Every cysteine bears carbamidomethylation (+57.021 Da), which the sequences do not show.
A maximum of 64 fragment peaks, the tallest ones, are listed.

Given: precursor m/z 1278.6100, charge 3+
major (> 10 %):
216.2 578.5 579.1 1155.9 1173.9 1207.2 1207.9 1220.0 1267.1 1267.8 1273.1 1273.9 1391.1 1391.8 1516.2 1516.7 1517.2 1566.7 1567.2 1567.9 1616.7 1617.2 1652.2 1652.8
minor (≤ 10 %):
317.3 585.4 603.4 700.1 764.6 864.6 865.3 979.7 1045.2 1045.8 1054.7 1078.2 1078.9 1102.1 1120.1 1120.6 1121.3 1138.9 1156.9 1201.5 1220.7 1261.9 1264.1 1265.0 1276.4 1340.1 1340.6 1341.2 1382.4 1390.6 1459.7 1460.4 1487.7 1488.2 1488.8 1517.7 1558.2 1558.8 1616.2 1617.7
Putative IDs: {"SQTSQAVTGGHTQIQAGSHTETVEQDRSQTVSHGGAR": 0.99}
Mods: none; Chemical formula: C153H249N55O61; Calculated mass: 3832.8073 Da; Mass error: +0.2 ppm; Protein: Cornulin (CRNN, Q9UBG3); Location: 336-372; Residues whose order the peaks leave open: S1-Q2, S4-Q5, G10-H11, T12-Q13, Q15-A16, S18-H19, T20-E21, T22-V23, Q25-A36
Annotation: {"1567.2": "y30++", "1155.9": "y11+ or y22++", "578.5": "b12++ or y11++", "1220.0": "y23++", "1652.8": "b17+", "1517.2": "b29-H2O++ or b29-NH3++", "1391.1": "y26++", "1516.2": "y29++", "1616.7": "y31++", "1207.2": "y35+++", "216.2": "b2+", "1652.2": "y32++", "603.4": "b6+", "1220.7": "b36+++", "1340.6": "y25++ or b26++", "585.4": "b6-H2O+", "1276.4": "y24++", "700.1": "y13++", "979.7": "y18++", "1120.1": "y21++", "317.3": "b3+", "864.6": "y16++", "764.6": "y14++", "1078.2": "y31+++", "1054.7": "b11+", "1487.7": "y28++"}

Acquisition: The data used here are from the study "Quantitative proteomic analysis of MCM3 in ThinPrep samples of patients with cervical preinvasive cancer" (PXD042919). Sample organism: Homo sapiens. Recorded for this sample: material: cervical cytology cells (ThinPrep liquid-based sample); method: Orbitrap Fusion Lumos, DDA. enzyme=trypsin. Fragment masses are of low resolution, good to about 0.5 m/z.